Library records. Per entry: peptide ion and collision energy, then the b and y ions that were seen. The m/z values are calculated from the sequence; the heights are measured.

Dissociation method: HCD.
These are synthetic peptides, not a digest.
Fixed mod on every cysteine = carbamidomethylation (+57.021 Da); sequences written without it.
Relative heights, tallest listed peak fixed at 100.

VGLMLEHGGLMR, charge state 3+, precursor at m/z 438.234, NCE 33
* 157.097=20 b2
* 175.119=36 y1
* 270.181=7 b3
* 306.159=4 y2
* 335.676=87 y6^2+
* 400.198=17 y7^2+
* 456.740=40 y8^2+
* 476.265=16 y4
* 522.260=59 y9^2+
* 533.286=100 y5
* 578.802=11 y10^2+
* 607.313=40 y11^2+
* 670.345=95 y6
* 799.388=83 y7
* 912.472=50 y8
* 1043.512=21 y9

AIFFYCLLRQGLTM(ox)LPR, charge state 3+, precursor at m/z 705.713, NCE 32
* 175.119=7 y1
* 185.128=44 b2
* 272.172=4 y2
* 332.197=21 b3
* 479.265=4 b4
* 532.291=3 y4
* 544.306=17 y9^2+
* 600.848=9 y10^2+
* 633.339=11 y5
* 657.390=8 y11^2+
* 737.405=36 y12^2+
* 746.423=4 y6
* 803.444=6 y7
* 818.937=80 y13^2+
* 892.471=72 y14^2+
* 931.503=5 y8
* 966.005=100 y15^2+

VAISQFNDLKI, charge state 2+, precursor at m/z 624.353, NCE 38
* 132.102=4 y1
* 171.113=100 b2
* 260.197=58 y2
* 284.197=11 b3
* 371.229=6 b4
* 373.281=23 y3
* 439.243=1 y7^2+
* 482.759=1 y8^2+
* 488.308=11 y4
* 499.287=1 b5
* 602.351=15 y5
* 749.419=22 y6
* 760.399=1 b7
* 875.426=1 b8
* 877.478=7 y7
* 964.510=43 y8
* 1077.594=11 y9
* 1148.631=7 y10

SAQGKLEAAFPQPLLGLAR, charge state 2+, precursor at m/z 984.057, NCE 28
* 159.076=3 b2
* 175.119=9 y1
* 287.135=9 b3
* 344.156=11 b4
* 416.262=14 y4
* 472.251=12 b5
* 529.346=3 y5
* 585.336=30 b6
* 714.378=27 b7
* 739.482=18 y7
* 785.415=21 b8
* 812.483=4 y15^2+
* 840.993=11 y16^2+
* 856.452=28 b9
* 897.001=5 b18^2+
* 905.023=8 y17^2+
* 964.594=100 y9
* 1003.521=44 b10
* 1111.662=44 y10
* 1182.699=31 y11
* 1228.632=5 b12
* 1253.736=27 y12
* 1382.779=31 y13
* 1495.863=28 y14
* 1680.979=4 y16

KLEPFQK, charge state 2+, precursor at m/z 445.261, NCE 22
* 147.113=24 y1
* 242.186=11 b2
* 275.171=5 y2
* 371.229=25 b3
* 422.240=2 y3
* 468.282=2 b4
* 519.293=58 y4
* 615.350=15 b5
* 648.335=56 y5
* 743.409=25 b6
* 761.419=100 y6

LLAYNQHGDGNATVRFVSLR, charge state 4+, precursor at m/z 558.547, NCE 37
* 175.119=61 y1
* 227.175=23 b2
* 288.203=7 y2
* 375.235=4 y3
* 474.303=3 y4
* 510.271=27 y14^3+
* 590.971=12 y16^3+
* 610.349=65 y11^2+
* 621.372=8 y5
* 645.326=13 y17^3+
* 667.862=13 y12^2+
* 669.005=26 y18^3+
* 696.373=100 y13^2+
* 706.699=4 y19^3+
* 764.903=71 y14^2+
* 828.932=13 y15^2+
* 885.953=20 y16^2+
* 967.485=2 y17^2+

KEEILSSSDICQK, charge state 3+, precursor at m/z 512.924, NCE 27
* 147.113=8 y1
* 258.145=14 b2
* 274.647=4 y4^2+
* 275.171=7 y2
* 307.181=11 b5^2+
* 332.160=2 y5^2+
* 350.697=11 b6^2+
* 375.676=10 y6^2+
* 387.187=7 b3
* 419.192=9 y7^2+
* 435.202=52 y3
* 462.708=4 y8^2+
* 495.243=12 b9^2+
* 500.271=100 b4
* 548.286=43 y4
* 613.356=64 b5
* 663.313=60 y5
* 700.388=28 b6
* 750.345=67 y6
* 787.420=12 b7
* 837.377=36 y7
* 874.452=1 b8
* 924.409=39 y8
* 989.479=18 b9

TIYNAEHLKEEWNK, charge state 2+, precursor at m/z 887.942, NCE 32
* 147.113=18 y1
* 215.139=93 b2
* 261.156=66 y2
* 378.202=16 b3
* 447.235=50 y3
* 492.245=13 b4
* 542.283=7 y8^2+
* 563.282=19 b5
* 576.278=26 y4
* 642.323=11 y10^2+
* 692.325=10 b6
* 699.344=34 y11^2+
* 705.320=37 y5
* 757.867=4 b12^2+
* 780.876=100 y12^2+
* 814.889=8 b13^2+
* 829.384=39 b7
* 833.415=51 y6
* 837.418=15 y13^2+
* 942.468=35 b8
* 946.499=40 y7
* 1070.563=11 b9
* 1083.558=60 y8
* 1199.605=9 b10
* 1212.601=37 y9
* 1283.638=33 y10
* 1328.648=29 b11
* 1397.681=33 y11
* 1514.727=16 b12
* 1560.744=38 y12

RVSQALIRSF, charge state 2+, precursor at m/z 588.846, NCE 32
* 166.086=52 y1
* 253.118=52 y2
* 462.791=100 b8^2+
* 506.307=29 b9^2+
* 542.305=29 b5
* 655.389=88 b6
* 768.473=70 b7
* 921.515=43 y8
* 1020.584=49 y9

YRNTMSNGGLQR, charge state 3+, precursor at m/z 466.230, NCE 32
* 175.119=53 y1
* 208.634=4 y3^2+
* 268.135=20 b4^2+
* 303.178=52 y2
* 320.172=12 b2
* 377.171=8 b6^2+
* 416.262=28 y3
* 434.215=22 b3
* 462.703=4 b8^2+
* 473.283=42 y4
* 530.305=100 y5
* 535.262=99 b4
* 617.309=4 y11^2+
* 644.347=47 y6
* 666.303=33 b5
* 731.379=76 y7
* 753.335=15 b6
* 867.378=4 b7
* 981.421=3 b9

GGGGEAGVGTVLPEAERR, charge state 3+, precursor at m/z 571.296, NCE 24
* 115.050=2 b2
* 166.114=1 y2^2+
* 172.072=3 b3
* 175.119=1 y1
* 229.093=5 b4
* 331.220=1 y2
* 358.136=9 b5
* 379.201=2 y6^2+
* 429.173=10 b6
* 435.743=1 y7^2+
* 485.277=1 y8^2+
* 486.194=2 b7
* 531.300=1 y4
* 535.801=5 y9^2+
* 564.312=51 y10^2+
* 585.263=5 b8
* 613.846=16 y11^2+
* 642.357=100 y12^2+
* 677.875=94 y13^2+
* 742.397=15 y14^2+
* 757.395=1 y6
* 770.908=10 y15^2+
* 799.418=7 y16^2+
* 842.400=1 b11
* 955.484=1 b12
* 1381.659=1 b16

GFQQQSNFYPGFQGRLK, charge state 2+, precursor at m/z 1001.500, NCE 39
* 147.113=3 y1
* 205.097=20 b2
* 260.197=3 y2
* 333.156=18 b3
* 416.298=3 y3
* 451.764=1 y8^2+
* 461.214=6 b4
* 473.319=11 y4
* 589.273=2 b5
* 748.446=5 y6
* 790.348=1 b7
* 805.468=9 y7
* 902.521=100 y8
* 1065.584=24 y9
* 1212.652=12 y10
* 1326.695=11 y11
* 1413.727=20 y12
* 1541.786=9 y13
* 1669.844=3 y14

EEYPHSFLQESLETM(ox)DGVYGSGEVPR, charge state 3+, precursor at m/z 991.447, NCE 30
* 175.119=10 y1
* 259.092=9 b2
* 272.172=47 y2
* 371.240=16 y3
* 500.283=2 y4
* 557.304=13 y5
* 644.336=14 y6
* 656.267=9 b5
* 701.358=68 y7
* 743.299=3 b6
* 864.421=100 y8
* 963.489=16 y9
* 985.444=11 y18^2+
* 1003.452=12 b8
* 1020.511=32 y10
* 1131.510=9 b9
* 1135.538=24 y11
* 1260.553=4 b10
* 1282.573=9 y12
* 1347.585=5 b11
* 1383.621=5 y13

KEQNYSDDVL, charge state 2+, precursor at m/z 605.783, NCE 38
* 132.102=61 y1
* 231.170=9 y2
* 258.145=7 b2
* 375.674=1 b6^2+
* 386.203=20 b3
* 500.246=22 b4
* 663.310=23 b5
* 750.342=10 b6
* 865.369=23 b7
* 980.396=100 b8
* 1079.464=3 b9